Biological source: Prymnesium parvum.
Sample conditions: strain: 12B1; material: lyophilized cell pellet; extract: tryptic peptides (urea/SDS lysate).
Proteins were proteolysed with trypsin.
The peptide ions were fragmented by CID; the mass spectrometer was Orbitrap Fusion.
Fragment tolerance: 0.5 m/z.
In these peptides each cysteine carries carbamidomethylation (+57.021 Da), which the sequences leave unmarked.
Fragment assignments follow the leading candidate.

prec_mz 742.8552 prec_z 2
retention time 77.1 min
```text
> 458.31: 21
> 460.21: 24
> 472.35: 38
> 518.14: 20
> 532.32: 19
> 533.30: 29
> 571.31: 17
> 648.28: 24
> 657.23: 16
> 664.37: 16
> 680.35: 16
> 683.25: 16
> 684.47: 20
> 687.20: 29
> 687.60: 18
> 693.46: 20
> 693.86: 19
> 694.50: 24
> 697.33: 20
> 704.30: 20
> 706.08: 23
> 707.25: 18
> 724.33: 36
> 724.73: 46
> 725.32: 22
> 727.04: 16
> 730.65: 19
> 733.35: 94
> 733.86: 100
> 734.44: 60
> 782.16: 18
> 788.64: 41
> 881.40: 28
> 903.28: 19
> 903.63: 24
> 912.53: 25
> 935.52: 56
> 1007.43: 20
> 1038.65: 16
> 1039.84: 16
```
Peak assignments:
m/z 460.21: y4
m/z 687.60: y7 +GGI
m/z 788.64: y8 +T
m/z 935.52: y9 +F
m/z 697.33: b7
m/z 912.53: b10 +TGG
m/z 532.32: b6-H2O
m/z 533.30: b6-NH3
m/z 680.35: b7-NH3
m/z 1007.43: b11-H2O
m/z 733.86: p-H2O++
What it could be:
1. GNTGGYFTGGIDVAR	90%
Mods: none; Formula: C64H97N19O22; Theoretical neutral mass: 1483.7056 Da; Precursor mass error: -6.5 ppm; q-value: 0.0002; Protein match: PDZ domain-containing protein (AB1Y20_003546, A0AB34J4Z3); Location: 288-302; Precursor neutral mass: 1483.696 Da; Order not shown by the fragments: G1-Y6, D12-R15